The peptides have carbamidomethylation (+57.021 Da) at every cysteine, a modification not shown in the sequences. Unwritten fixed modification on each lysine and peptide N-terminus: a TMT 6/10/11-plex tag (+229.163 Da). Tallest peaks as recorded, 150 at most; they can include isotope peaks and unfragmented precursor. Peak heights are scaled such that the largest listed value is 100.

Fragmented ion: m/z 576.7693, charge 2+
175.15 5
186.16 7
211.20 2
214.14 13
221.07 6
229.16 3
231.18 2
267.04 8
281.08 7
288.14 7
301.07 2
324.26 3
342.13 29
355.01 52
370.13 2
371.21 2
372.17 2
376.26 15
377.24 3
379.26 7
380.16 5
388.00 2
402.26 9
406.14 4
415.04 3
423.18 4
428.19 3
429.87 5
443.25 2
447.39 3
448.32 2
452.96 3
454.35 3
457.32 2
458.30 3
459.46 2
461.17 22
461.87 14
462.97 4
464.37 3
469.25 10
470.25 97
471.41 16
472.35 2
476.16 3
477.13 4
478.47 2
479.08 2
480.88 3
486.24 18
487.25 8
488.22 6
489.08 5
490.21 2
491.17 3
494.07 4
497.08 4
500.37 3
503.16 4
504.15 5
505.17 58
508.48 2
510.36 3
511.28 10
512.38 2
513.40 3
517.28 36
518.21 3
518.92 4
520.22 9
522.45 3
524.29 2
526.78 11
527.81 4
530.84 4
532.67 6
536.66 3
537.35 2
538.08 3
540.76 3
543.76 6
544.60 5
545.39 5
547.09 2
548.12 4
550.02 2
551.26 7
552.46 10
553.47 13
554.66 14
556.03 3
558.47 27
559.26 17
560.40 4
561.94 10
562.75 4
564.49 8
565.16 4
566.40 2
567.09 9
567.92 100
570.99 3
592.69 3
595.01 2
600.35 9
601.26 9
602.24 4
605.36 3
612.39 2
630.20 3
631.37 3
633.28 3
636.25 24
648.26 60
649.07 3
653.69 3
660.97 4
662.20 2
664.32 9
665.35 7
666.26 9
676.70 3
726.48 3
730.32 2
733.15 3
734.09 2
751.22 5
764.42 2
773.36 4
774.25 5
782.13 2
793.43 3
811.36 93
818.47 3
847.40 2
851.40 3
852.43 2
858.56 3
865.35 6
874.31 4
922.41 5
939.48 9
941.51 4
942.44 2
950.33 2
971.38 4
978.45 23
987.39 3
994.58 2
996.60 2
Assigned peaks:
mz,ion
175.15,y1
376.26,y6(2+)
402.26,b2
505.17,y4
517.28,b3
518.21,b3 iso1
567.92,precursor-18(2+)
636.25,y5
648.26,b4
649.07,b4 iso1
818.47,b6
978.45,b7
Top candidate: GDDMLGCR
Confidence in the match: 95%
Not ruled out: -
Molecular formula: C42[13C]4H78N13[15N]O16S2; Bonds covered: 5 of 7; From protein: 60 kDa lysophospholipase (Aspg, O88202); Taxon: Rattus norvegicus; Cleavage: one end was not made by the enzyme; Order not fixed by the main ion series: G1-D2, L5-G6

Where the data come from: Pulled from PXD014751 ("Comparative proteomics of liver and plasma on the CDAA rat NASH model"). The biological source of the sample is Rattus norvegicus. Experimental condition: strain: Han Wistar (RjHan:WI); time: 12 weeks on diet; diet: CDAA and CSAA animals mixed in one TMT plex. Proteins were proteolysed with trypsin. Spectra from Orbitrap Fusion Lumos, fragmentation method CID. Low-resolution MS/MS; allow 0.5 m/z on fragment masses.